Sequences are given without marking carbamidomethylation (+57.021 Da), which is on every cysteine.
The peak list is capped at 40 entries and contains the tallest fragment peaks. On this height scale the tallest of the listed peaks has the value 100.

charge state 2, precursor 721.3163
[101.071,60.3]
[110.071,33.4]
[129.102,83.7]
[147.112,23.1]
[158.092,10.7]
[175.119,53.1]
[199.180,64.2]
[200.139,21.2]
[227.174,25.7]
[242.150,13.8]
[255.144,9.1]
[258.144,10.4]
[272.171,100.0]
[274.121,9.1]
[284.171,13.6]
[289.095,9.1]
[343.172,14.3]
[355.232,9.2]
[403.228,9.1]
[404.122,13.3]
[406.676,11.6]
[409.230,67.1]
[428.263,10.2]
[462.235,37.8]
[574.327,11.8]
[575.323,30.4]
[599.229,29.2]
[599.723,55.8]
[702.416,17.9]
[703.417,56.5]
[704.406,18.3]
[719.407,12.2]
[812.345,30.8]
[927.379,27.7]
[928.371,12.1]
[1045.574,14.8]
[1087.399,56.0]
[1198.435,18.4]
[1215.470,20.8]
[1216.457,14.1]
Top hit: LLQCDCQDHPR
Conf.: almost certain
Competing matches: none
Mods: only the fixed ones
Precursor error: -4.0 ppm
Bonds covered: 7 of 10
Protein: TELO2-interacting protein 1 homolog (TTI1, O43156)
Residues: 182-192
Taxon: Homo sapiens
Precursor neutral mass: 1440.618 Da
Order not shown by the fragments: C6-D8
Ions assigned:
175.119,y(1) +R
272.171,y(2) +P
409.230,y(3) +H
812.345,y(6) +CQD
406.676,y(6)++
927.379,y(7) +D
1087.399,y(8) +C
1215.470,y(9) +Q
227.174,b(2) +LL
355.232,b(3) +Q
158.092,y(1)-NH3
255.144,y(2)-NH3
1198.435,y(9)-NH3
599.229,y(9)-H2O++
599.723,y(9)-NH3++
199.180,a(2)
242.150,int(LQ)
289.095,int(QC)
404.122,int(QCD)
101.071,imm. Q
110.071,imm. H

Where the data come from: Sample organism: Homo sapiens. Ion dissociation was performed by HCD.